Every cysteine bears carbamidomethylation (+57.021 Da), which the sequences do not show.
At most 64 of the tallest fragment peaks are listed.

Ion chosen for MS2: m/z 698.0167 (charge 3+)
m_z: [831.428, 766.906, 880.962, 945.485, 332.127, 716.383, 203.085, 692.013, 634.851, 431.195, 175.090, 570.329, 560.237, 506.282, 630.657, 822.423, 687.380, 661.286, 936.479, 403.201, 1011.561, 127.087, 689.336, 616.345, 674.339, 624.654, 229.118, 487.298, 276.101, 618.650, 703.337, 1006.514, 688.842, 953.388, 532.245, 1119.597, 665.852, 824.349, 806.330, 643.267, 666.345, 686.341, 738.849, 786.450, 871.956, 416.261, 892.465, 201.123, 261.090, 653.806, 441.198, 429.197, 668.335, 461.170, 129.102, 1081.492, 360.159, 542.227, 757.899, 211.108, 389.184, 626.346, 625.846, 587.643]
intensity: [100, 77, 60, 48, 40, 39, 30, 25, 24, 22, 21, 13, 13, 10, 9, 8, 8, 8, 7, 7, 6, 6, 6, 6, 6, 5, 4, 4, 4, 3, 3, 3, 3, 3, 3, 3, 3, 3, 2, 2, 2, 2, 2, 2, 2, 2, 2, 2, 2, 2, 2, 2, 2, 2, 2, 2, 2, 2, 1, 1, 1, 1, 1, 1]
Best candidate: AMEVETYEKPQVAEALQR (confidence 99%)
Mods: none; Calculated mass: 2091.0307 Da; Precursor error: -1.1 ppm; Intensity explained: 92%; Bond coverage: 14 of 17; Residues whose order the peaks leave open: P10-Q11, L16-R18
Marked peaks:
| m/z | ion |
|---|---|
| 175.090 | a2 |
| 201.123 | int(EV-CO) |
| 203.085 | b2 |
| 211.108 | int(EV-H2O) |
| 229.118 | int(EV) |
| 261.090 | int(ME) |
| 332.127 | b3 |
| 360.159 | int(MEV) |
| 403.201 | a4 |
| 416.261 | y3 |
| 431.195 | b4 |
| 487.298 | y4 |
| 506.282 | y9²⁺ |
| 532.245 | b9-H2O²⁺ |
| 542.227 | b5-H2O |
| 560.237 | b5 |
| 570.329 | y10²⁺ |
| 587.643 | y15³⁺ |
| 616.345 | y5 |
| 625.846 | y11-H2O²⁺ |
| 626.346 | y11-H2O²⁺ 13C |
| 630.657 | y16³⁺ |
| 634.851 | y11²⁺ |
| 653.806 | b11²⁺ |
| 661.286 | b6 |
| 674.339 | y17³⁺ |
| 687.380 | y6 |
| 692.013 | parent-H2O³⁺ |
| 703.337 | b12²⁺ |
| 716.383 | y12²⁺ |
| 738.849 | b13²⁺ |
| 757.899 | y13-H2O²⁺ |
| 766.906 | y13²⁺ |
| 786.450 | y7 |
| 822.423 | y14-H2O²⁺ |
| 824.349 | b7 |
| 831.428 | y14²⁺ |
| 871.956 | y15-H2O²⁺ |
| 880.962 | y15²⁺ |
| 936.479 | y16-H2O²⁺ |
| 945.485 | y16²⁺ |
| 953.388 | b8 |
| 1011.561 | y9 |
| 1081.492 | b9 |

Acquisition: Recorded for this sample: run type: standard. The method of fragmentation was HCD. Material: synthetic peptides.